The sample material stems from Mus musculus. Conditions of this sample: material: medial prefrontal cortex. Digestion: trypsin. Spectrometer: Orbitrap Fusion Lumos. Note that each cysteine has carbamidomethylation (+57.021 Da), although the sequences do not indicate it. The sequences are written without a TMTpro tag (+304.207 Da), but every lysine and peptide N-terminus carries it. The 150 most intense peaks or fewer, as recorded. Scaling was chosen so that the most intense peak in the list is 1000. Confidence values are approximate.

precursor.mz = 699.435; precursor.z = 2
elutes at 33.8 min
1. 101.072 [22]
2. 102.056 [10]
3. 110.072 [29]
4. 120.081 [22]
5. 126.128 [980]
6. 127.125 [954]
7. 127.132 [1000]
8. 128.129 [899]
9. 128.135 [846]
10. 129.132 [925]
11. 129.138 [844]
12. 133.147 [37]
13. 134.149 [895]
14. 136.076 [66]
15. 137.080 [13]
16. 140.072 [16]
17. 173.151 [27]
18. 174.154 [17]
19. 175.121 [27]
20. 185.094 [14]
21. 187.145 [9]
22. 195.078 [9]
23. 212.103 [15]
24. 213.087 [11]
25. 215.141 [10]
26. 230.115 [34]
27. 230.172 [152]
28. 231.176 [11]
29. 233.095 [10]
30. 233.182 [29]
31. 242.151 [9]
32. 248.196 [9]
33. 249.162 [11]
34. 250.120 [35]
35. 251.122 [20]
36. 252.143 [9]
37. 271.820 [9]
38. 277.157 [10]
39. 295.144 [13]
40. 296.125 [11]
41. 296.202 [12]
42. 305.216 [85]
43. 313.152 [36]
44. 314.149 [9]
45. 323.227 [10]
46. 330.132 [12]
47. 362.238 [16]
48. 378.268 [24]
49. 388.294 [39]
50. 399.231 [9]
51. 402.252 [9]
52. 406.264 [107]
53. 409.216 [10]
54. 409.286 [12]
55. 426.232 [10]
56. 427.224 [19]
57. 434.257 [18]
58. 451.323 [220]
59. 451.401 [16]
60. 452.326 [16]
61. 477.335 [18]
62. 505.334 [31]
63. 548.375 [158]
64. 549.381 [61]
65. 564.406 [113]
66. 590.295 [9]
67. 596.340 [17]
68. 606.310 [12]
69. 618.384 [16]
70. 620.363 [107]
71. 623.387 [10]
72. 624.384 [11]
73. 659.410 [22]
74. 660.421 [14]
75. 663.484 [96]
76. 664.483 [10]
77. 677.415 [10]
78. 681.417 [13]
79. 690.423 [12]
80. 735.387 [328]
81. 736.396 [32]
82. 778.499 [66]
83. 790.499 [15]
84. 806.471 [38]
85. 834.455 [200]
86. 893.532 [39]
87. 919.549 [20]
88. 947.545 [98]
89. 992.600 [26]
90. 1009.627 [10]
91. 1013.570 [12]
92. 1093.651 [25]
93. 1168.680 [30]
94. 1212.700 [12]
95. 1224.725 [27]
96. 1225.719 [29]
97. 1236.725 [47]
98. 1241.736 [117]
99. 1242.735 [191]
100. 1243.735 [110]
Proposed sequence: TVDDVIK (firm, 99%)
Modified residues: only the fixed ones; Bond coverage: 6 of 6; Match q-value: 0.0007; Protein's organism: Mus musculus; Measured neutral mass: 1396.855 Da; Stretches of unproven order: none
Peak assignments:
451.32,y1
564.41,y2
663.48,y3
778.50,y4
893.53,y5
992.60,y6
406.26,b1
505.33,b2
620.36,b3
735.39,b4
834.46,b5
947.55,b6
378.27,a1
477.34,a2
919.55,a6
690.42,p-H2O(2+)
330.13,internal-VDD
305.22,cleaved tag
126.13,reporter ion
127.13,reporter ion
127.13,reporter ion
128.13,reporter ion
128.14,reporter ion
129.13,reporter ion
129.14,reporter ion
133.15,reporter ion
134.15,reporter ion
452.33,y1 iso1
664.48,y3 iso1
736.40,b4 iso1